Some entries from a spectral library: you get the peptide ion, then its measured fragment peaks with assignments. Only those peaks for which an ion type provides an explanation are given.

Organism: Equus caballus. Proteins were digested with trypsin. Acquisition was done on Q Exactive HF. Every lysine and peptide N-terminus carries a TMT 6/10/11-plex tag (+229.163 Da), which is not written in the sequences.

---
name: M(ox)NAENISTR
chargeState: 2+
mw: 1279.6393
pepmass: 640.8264
mz: [112.087,158.092,175.119,230.170,259.140,276.166,346.171,363.198,427.250,476.282,498.286,590.326,608.827,627.329,741.372,790.403,805.370,854.457,887.420,904.448,941.489,987.483]
intensity: [2,4,18,17,4,1,3,2,2,1,3,6,100,7,14,2,3,4,2,7,3,4]
ann: ["immonium R-NH3","y(1)-NH3","y(1)","whole tag","y(2)-NH3","y(2)","y(3)-NH3","y(3)","b(2)-CH4SO","y(4)","b(3)-CH4SO","y(5)","prec-CH4SO^2","b(4)-CH4SO","b(5)-CH4SO","y(7)","b(5)","b(6)-CH4SO","y(8)-NH3","y(8)","b(7)-CH4SO","b(7)-H2O"]
Certainty: high, 99%

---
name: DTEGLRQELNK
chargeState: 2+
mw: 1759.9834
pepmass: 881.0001
mz: [230.170,345.196,376.275,446.245,490.319,508.806,575.288,593.859,603.403,632.308,699.899,700.392,708.904,732.446,745.393,860.504,871.994,872.488,901.493,1130.603,1158.598,1186.709,1385.724,1416.800]
intensity: [86,14,26,5,12,4,13,35,16,7,5,6,100,7,5,13,24,67,6,4,9,9,8,10]
ann: ["whole tag","b(1)","y(1)","b(2)","y(2)","y(6)^2","b(3)","y(8)^2","y(3)","b(4)","y(10)-H2O^2","y(10)-NH3^2","y(10)^2","y(4)","b(5)","y(5)","prec-H2O^2","prec-NH3^2","b(6)","a(8)","b(8)","y(8)","b(10)","y(10)"]
Certainty: high, 99%